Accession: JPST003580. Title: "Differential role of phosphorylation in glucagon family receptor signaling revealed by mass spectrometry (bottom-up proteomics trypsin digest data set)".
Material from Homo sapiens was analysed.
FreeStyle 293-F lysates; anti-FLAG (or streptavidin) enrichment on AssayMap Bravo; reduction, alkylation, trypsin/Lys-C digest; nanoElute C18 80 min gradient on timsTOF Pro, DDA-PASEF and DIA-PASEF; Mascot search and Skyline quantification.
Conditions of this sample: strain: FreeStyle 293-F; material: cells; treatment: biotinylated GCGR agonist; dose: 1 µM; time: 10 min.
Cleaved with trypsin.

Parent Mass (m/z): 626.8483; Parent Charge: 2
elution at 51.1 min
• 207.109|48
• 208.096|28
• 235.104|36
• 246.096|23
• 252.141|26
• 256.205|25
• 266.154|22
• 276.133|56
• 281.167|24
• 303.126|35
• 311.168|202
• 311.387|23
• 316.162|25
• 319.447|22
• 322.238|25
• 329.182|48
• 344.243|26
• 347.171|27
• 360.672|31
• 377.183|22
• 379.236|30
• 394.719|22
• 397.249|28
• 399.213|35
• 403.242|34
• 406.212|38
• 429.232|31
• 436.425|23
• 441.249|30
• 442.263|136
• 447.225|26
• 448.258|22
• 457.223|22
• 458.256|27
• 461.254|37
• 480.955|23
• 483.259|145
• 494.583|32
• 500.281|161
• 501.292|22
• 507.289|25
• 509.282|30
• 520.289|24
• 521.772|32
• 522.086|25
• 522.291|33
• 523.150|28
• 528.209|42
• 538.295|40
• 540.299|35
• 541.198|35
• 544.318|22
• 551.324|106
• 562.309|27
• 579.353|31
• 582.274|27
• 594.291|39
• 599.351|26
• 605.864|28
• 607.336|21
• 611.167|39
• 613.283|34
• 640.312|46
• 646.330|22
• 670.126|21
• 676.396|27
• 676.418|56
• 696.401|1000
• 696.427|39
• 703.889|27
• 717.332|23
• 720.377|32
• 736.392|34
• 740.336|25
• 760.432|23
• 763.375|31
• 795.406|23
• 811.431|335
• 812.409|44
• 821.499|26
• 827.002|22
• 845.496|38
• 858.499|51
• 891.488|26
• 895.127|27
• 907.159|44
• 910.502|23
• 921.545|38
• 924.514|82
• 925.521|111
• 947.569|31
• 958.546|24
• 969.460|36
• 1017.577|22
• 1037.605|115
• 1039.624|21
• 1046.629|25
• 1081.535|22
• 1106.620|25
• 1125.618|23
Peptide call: [Carbamidomethyl]-ASLLDPVPEVR (confidence 0.70) / none of these (confidence 0.30)
Precursor neutral mass: 1251.682 Da
Peak identities:
ion	m/z
b3-H2O	311.168
b3	329.182
y7++	406.212
int(SLLD)	429.232
b4	442.263
y4-NH3	483.259
y4	500.281
int(PVPEV)	522.291
y5	599.351
y6	696.401
y7	811.431
y8	924.514
y9	1037.605
y10-H2O	1106.620